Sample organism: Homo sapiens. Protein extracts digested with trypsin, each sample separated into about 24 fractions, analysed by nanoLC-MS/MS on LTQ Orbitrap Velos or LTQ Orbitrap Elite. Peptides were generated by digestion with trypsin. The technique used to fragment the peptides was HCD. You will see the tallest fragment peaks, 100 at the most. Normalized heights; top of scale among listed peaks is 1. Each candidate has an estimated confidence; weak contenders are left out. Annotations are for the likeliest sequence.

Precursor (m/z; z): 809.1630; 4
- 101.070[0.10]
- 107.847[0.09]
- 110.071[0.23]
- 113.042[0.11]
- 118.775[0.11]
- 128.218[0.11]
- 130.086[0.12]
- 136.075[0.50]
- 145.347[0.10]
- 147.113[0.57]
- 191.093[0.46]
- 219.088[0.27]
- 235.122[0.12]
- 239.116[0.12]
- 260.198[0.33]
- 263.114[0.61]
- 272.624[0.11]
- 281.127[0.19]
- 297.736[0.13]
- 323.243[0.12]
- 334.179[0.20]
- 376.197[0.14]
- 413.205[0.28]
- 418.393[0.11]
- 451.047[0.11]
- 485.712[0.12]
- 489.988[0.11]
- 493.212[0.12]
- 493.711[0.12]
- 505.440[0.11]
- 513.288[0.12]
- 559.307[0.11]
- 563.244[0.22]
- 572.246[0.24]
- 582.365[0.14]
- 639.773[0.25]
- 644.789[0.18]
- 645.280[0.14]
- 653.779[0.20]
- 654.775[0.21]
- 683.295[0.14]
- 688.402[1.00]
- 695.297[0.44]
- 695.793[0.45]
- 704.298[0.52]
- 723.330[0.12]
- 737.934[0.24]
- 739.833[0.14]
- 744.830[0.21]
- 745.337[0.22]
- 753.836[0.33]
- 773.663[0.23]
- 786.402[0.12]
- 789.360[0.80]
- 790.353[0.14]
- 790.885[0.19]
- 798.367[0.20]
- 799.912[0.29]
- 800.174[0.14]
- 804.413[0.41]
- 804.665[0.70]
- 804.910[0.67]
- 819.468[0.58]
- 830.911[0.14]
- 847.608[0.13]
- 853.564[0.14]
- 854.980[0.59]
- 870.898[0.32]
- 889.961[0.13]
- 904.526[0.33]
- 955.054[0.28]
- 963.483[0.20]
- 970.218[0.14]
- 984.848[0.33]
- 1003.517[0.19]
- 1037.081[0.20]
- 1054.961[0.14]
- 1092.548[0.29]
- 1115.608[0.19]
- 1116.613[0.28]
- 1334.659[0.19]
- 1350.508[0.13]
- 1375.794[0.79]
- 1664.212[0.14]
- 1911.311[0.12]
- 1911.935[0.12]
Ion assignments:
ion	m/z
y1 +K	147.113
y2 +I	260.198
y10²⁺	582.365
y12 +PD	1375.794
y12²⁺	688.402
y13²⁺ +V	737.934
y14²⁺ +Y	819.468
y15²⁺ +A	854.980
y16²⁺ +V	904.526
y17²⁺ +T	955.054
y20²⁺ +GTY	1115.608
y26³⁺	984.848
y1-NH3	130.086
b8-H2O²⁺	493.711
b11-NH3²⁺	654.775
b14-NH3²⁺	790.353
parent-H2O⁴⁺	804.665
parent-NH3⁴⁺	804.910
int(VAY)	334.179
int(PDVT)	413.205
imm Q	101.070
imm H	110.071
imm Y	136.075
Putative peptide: [Carbamyl]-THIQDNHDGTYTVAYVPDVTGRYTILIK
Confidence in the match: 0.90
Elemental formula: C144H221N39O46 | Calculated mass: 3232.6153 Da | Mass error: +2.3 ppm | Bond coverage: 11 of 27 | Residues the ladder does not order: T1-H2, I3-D8, G9-Y11, P17-D18, V19-L26